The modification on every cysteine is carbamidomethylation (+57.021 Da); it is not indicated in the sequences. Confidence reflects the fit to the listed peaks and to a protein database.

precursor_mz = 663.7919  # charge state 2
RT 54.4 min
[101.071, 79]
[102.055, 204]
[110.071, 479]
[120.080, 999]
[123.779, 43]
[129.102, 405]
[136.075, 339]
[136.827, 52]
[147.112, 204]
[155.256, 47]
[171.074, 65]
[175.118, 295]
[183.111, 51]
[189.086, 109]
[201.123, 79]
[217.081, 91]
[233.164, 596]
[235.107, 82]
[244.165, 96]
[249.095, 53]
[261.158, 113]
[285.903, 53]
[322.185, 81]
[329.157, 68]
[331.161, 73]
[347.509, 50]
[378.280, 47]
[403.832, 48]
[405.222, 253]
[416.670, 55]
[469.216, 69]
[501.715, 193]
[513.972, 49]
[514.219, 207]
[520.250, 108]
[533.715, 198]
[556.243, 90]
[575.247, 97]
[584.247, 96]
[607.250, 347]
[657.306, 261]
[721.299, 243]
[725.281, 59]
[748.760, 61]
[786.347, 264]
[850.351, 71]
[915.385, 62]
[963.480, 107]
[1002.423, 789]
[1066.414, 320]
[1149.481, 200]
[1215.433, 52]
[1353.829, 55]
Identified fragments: imm E (102.055), imm H (110.071), imm F (120.080), y(1) (175.118), SE-CO internal (189.086), SE internal (217.081), a(2) (233.164), FS internal (235.107), b(2) (261.158), y(2) (322.185), y(3)-CH4SO (405.222), y(6)-H2O++ (416.670), y(3) (469.216), y(8)-CH4SO++ (501.715), y(4)-CH4SO (520.250), y(8)++ (533.715), y(9)-CH4SO++ (575.247), y(4) (584.247), y(9)++ (607.250), y(5)-CH4SO (657.306), y(5) (721.299), y(6)-CH4SO (786.347), y(6) (850.351), y(7)-CH4SO (915.385), y(8)-CH4SO (1002.423), y(8) (1066.414)
Matches: {"IFSEEHDM(ox)FR": "99%"}
Molecular formula: C58H83N15O19S
Precursor mass error: -1.3 ppm
Bond coverage: 8 of 9
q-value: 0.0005

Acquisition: The sample material stems from Mytilus edulis. Experimental condition: material: digestive gland mitochondria; extract: phosphoprotein enrichment; treatment: hypoxia-reoxygenation (10 min anoxia, 15 min reoxygenation). Protein digestion was performed with trypsin. Measurements were performed with Q Exactive as the instrument.